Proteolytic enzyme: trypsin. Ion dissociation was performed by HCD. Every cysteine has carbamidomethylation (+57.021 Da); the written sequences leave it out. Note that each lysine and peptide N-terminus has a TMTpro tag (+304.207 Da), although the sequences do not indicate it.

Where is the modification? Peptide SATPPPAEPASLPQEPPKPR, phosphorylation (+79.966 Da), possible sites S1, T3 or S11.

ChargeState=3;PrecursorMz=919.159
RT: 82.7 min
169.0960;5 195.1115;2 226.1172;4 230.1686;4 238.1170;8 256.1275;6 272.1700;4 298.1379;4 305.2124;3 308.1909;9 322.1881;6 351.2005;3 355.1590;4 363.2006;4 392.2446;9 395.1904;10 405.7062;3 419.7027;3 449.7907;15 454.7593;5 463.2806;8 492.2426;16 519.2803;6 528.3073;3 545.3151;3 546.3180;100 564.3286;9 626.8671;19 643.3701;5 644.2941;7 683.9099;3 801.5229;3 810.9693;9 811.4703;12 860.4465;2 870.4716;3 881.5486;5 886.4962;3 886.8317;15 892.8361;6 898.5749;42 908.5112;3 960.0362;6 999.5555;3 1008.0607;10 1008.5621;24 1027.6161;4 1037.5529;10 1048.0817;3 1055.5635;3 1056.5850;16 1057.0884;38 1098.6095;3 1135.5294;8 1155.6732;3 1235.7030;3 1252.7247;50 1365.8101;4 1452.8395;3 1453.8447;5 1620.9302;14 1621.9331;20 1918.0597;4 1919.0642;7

Evidence: b1 at 392.2446 and b2 at 463.2806. Fits T3. Does not fit S1. A modification at T3 accounts for y16^2 at 1008.0607, y17^2 at 1056.5850 and y12 at 1620.9302, whereas one at S11 does not. The site is T3: SAT[Phospho]PPPAEPASLPQEPPKPR.

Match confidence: 0.99
Matched peaks: 546.32: b3-H3PO4 | 1252.72: y8 | 898.57: y5 | 1057.09: y17^2 13C | 1621.93: y12 13C | 626.87: y8^2 | 492.24: PPPAE internal | 1056.59: y17^2 | 449.79: y5^2 | 1620.93: y12 | 811.47: y12^2 13C | 395.19: PPAE internal | 1037.55: b8-H3PO4 | 1008.06: y16^2 | 392.24: b1 | 810.97: y12^2 | 238.12: PAS-H2O internal | 463.28: b2 | 1135.53: b8 | 644.29: b3 | 1919.06: y15 13C | 256.13: PAS internal | 881.55: y5-NH3 | 1453.84: y10 13C | 643.37: b4-H3PO4 | 169.10: PA internal | 363.20: PPPA internal | 355.16: PQE internal | 1365.81: y9 | 298.14: PAE internal | 272.17: y2 | 1918.06: y15 | 226.12: PQ internal | 1027.62: y6 | 305.21: whole tag | 1452.84: y10 | 908.51: b7-H3PO4 | 1155.67: y7 | 801.52: y4 | 1048.08: y17-NH3^2 | 999.56: y16-NH3^2 | 1235.70: y8-NH3 | 886.50: precursor-H3PO4^3 | 195.11: PP internal